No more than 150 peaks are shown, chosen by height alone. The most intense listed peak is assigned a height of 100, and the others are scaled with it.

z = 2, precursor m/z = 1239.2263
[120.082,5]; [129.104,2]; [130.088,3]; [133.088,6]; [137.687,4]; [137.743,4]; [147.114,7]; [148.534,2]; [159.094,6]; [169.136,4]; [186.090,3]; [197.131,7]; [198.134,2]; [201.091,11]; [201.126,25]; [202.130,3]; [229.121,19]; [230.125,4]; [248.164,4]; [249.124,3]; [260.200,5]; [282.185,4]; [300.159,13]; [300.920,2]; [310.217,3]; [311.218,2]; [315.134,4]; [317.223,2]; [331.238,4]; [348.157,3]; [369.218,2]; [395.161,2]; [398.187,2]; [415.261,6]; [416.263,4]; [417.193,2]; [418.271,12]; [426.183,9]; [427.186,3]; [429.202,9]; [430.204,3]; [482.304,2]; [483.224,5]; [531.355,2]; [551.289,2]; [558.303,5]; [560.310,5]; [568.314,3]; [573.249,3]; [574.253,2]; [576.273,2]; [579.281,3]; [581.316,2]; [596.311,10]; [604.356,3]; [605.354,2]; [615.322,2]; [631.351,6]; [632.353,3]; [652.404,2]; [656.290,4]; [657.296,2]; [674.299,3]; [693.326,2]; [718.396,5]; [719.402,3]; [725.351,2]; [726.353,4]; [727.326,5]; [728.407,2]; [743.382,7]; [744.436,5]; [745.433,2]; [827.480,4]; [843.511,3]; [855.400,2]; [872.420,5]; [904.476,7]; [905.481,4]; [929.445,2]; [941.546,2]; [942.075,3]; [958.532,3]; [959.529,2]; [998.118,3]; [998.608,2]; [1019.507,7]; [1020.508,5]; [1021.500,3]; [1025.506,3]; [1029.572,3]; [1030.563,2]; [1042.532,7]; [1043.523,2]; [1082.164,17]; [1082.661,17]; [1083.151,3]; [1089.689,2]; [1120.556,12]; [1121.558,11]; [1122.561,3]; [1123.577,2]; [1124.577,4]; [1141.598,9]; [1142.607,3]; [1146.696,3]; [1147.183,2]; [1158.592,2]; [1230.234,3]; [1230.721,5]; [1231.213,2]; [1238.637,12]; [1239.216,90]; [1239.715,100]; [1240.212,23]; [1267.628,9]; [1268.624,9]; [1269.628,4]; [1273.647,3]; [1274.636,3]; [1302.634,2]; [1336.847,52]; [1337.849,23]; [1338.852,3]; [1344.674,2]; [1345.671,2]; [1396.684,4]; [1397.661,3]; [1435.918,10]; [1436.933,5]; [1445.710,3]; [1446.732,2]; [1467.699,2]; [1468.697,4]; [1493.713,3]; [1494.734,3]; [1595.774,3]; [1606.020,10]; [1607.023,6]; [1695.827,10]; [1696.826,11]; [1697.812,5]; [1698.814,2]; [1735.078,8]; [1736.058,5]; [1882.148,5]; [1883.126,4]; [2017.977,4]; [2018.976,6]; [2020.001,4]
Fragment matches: 147.114 is y1 +K, 248.164 is y2 +T, 418.271 is y4 +GI, 531.355 is y5 +L, 1336.847 is y13, 1435.918 is y14 +V, 1606.020 is y16 +GL, 1735.078 is y17 +E, 1882.148 is y18 +F, 998.118 is y19²⁺ +L, 1082.164 is y21²⁺ +PA, 1146.696 is y22²⁺ +E, 186.090 is b2 +AN, 315.134 is b3 +E, 483.224 is b5 +PA, 596.311 is b6 +L, 743.382 is b7 +F, 872.420 is b8 +E, 929.445 is b9 +G, 1042.532 is b10 +L, 1141.598 is b11 +V, 129.104 is y1-H2O, 130.088 is y1-NH3, 395.161 is b4-NH3, 579.281 is b6-NH3, 726.353 is b7-NH3, 855.400 is b8-NH3, 1025.506 is b10-NH3, 1124.577 is b11-NH3, 568.314 is a6, 1230.234 is precursor-H2O²⁺, 1230.721 is precursor-NH3²⁺, 282.185 is int(PAL), 300.159 is int(EGL), 310.217 is int(LVP), 369.218 is int(VPAT), 558.303 is int(PALFE), 615.322 is int(PALFEG), 120.082 is Imm-F, 1082.661 is y21²⁺ isotope, 1142.607 is b11 isotope, 1231.213 is precursor-NH3²⁺ isotope, 1337.849 is y13 isotope, 1338.852 is y13 2nd isotope, 1436.933 is y14 isotope, 1607.023 is y16 isotope
ID: ANEPALFEGLVPATARPVLLGITK
Conf.: almost certain, 99%
PTMs: none; Elemental formula: C114H189N29O32; Calculated monoisotopic mass: 2476.4053 Da; Error: +13.2 ppm; Matched intensity: 32%; Backbone bonds with an ion: 13 of 23

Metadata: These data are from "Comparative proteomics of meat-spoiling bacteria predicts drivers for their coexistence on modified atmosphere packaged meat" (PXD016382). Experimental condition: material: bacterial cells; medium: meat simulation medium; time: exponential growth phase. The enzyme used for digestion was trypsin. MS instrument: Q Exactive HF-X | fragmentation: HCD.